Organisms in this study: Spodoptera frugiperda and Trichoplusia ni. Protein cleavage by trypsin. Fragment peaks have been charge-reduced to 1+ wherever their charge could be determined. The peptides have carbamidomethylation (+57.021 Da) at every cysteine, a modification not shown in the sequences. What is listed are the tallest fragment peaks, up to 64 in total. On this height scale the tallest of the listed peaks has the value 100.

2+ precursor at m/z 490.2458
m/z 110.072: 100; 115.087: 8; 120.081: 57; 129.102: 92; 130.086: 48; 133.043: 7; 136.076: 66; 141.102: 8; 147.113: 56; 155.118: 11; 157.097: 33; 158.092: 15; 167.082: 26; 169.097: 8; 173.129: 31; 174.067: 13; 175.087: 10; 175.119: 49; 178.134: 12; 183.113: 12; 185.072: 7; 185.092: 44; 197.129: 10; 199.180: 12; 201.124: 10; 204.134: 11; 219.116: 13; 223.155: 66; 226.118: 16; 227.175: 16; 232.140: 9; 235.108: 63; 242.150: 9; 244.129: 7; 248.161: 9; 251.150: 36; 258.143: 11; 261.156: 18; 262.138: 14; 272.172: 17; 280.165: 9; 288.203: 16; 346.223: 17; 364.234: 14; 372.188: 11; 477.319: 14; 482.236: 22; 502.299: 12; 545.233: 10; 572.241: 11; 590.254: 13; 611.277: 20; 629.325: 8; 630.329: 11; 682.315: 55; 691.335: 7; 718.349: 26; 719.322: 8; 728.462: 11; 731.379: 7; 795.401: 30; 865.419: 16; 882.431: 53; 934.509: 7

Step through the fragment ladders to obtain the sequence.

Precursor (2+) at m/z 490.2458: neutral mass 978.477 Da.

We read the y series from the C-terminus, starting from water plus a proton (19.018):
y1 175.119: +156.101 = R
y2 232.140: +57.021 = G
y4 482.236: +250.096 = a gap that fits S + Y (order open)
y5 611.277: +129.041 = E
y6 682.315: +71.038 = A
y7 795.401: +113.086 = L/I
y8 882.431: +87.030 = S
Mass difference, last y ion to MH+: 97.05 = P

From these steps alone: PSLAE[250.096 Da]GR. Mass does not tell L from I, so L stands for either.

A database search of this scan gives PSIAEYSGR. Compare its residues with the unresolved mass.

YS accounts for the 250.096 gap (calc. 250.095).
The whole peptide comes to 978.477 Da, against 978.477 measured.

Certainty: 0.99
Ion assignments:
- 136.076: imm. Y
- 157.097: a2
- 158.092: y1-NH3
- 167.082: b2-H2O
- 175.119: y1
- 185.092: b2
- 232.140: y2
- 280.165: b3-H2O
- 482.236: y4
- 611.277: y5
- 682.315: y6
- 795.401: y7
- 882.431: y8